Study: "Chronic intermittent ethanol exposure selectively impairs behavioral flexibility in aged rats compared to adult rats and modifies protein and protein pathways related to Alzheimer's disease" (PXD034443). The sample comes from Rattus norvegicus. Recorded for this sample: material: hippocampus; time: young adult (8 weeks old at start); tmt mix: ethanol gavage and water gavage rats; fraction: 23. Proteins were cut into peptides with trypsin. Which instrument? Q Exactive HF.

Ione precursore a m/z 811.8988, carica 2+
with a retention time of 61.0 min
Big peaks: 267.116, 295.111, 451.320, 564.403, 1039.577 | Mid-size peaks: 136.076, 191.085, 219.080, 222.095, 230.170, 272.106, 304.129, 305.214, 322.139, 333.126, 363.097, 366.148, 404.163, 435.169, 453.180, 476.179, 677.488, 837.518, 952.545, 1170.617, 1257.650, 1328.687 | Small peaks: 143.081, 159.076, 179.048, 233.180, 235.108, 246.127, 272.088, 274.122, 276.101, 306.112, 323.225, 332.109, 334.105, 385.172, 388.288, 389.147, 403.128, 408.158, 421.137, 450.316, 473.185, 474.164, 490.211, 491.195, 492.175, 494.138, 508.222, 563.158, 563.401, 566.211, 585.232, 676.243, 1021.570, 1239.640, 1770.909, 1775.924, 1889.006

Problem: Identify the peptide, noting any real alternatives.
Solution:
- MYASMSDC[Carbamidomethyl]LIK[TMTpro] (prob. 99%)

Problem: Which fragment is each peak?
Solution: immonium Y 136.076, internal AS 159.076, internal SM-CO 191.085, internal SM 219.080, internal YA 235.108, internal C[Carbamidomethyl]L-CO 246.127, a2 267.116, internal C[Carbamidomethyl]L 274.122, b2 295.111, internal YAS-H2O 304.129, whole tag 305.214, internal SMS 306.112, internal YAS 322.139, internal MSD 334.105, internal SDC[Carbamidomethyl] 363.097, b3 366.148, internal DC[Carbamidomethyl]L 389.147, internal SMSD 421.137, b4-H2O 435.169, y1 451.320, b4 453.180, internal SDC[Carbamidomethyl]L 476.179, internal MSDC[Carbamidomethyl] 494.138, y2 564.403, b5-H2O 566.211, y3 677.488, y4 837.518, y5 952.545, y6-H2O 1021.570, y6 1039.577, y7 1170.617, y8-H2O 1239.640, y8 1257.650, y9 1328.687

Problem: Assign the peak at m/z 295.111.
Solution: The ion observed at m/z 295.111 is b2. It represents the first 2 residues (MY), charge 1+.

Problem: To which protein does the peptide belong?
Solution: Mitochondrial glutamate carrier 1 (Slc25a22, A0A0G2K5L2), residues 45 to 55.

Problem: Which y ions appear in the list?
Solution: y1, y2, y3, y4, y5, y6, y7, y8 and y9.

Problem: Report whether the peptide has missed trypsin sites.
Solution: No missed cleavages.